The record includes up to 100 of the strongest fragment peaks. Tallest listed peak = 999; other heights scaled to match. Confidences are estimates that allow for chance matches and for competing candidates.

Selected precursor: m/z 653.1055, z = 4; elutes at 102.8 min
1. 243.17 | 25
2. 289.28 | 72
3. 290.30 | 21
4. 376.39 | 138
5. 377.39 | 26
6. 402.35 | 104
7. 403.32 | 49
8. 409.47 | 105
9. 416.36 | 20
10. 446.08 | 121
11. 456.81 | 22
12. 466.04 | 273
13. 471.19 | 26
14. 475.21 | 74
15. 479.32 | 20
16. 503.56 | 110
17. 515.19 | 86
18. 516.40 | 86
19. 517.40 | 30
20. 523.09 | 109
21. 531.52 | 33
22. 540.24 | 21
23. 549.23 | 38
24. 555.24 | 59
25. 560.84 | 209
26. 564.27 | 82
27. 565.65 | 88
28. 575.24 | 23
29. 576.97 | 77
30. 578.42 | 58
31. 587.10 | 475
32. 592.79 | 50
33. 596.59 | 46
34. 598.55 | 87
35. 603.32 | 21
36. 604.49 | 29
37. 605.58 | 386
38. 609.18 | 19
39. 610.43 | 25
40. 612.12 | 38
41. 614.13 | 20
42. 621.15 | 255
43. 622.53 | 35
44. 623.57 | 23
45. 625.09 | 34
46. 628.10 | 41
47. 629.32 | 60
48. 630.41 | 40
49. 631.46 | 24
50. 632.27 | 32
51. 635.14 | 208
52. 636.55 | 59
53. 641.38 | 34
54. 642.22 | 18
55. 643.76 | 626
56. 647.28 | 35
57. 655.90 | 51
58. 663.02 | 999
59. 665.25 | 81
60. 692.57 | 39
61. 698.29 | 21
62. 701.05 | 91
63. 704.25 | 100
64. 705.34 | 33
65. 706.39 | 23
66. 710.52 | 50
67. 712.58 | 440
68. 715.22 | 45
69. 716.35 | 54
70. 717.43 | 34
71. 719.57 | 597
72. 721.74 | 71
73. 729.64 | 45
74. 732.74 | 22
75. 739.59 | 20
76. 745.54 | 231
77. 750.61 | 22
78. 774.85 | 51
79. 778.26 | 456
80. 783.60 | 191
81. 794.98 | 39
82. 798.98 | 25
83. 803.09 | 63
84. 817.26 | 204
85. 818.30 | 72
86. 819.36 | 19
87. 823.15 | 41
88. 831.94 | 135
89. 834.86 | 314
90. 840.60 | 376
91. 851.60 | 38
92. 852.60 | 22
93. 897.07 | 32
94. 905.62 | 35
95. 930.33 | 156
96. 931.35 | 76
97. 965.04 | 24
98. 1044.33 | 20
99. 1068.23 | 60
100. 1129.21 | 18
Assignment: [TMT6plex]-TMLELLNQLDGFDSRGDVK[TMT6plex]
Confidence: 99%
Runners-up: none
Mods: a TMT 6/10/11-plex tag on the N-terminus and a TMT 6/10/11-plex tag on K19
Matched intensity: 44%
Bonds covered: 12 of 18
Observed mass: 2608.393 Da
Fragment ions:
- 376.39: y1
- 377.39: y1 M+1
- 402.35: y5²⁺
- 475.21: y2
- 560.84: y13³⁺
- 575.24: b3
- 598.55: y14³⁺
- 605.58: y9²⁺
- 643.76: b9²⁺
- 647.28: y4
- 663.02: y10²⁺
- 701.05: b10²⁺
- 704.25: b4
- 705.34: b4 M+1
- 719.57: y11²⁺
- 783.60: y12²⁺
- 817.26: b5
- 818.30: b5 M+1
- 840.60: y13²⁺
- 930.33: b6
- 931.35: b6 M+1

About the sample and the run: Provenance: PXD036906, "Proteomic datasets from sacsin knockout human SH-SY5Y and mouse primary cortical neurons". Sample origin: Mus musculus. Cleaved with trypsin. Fragmentation was done with CID. MS2 resolution: low (0.5 m/z tolerance).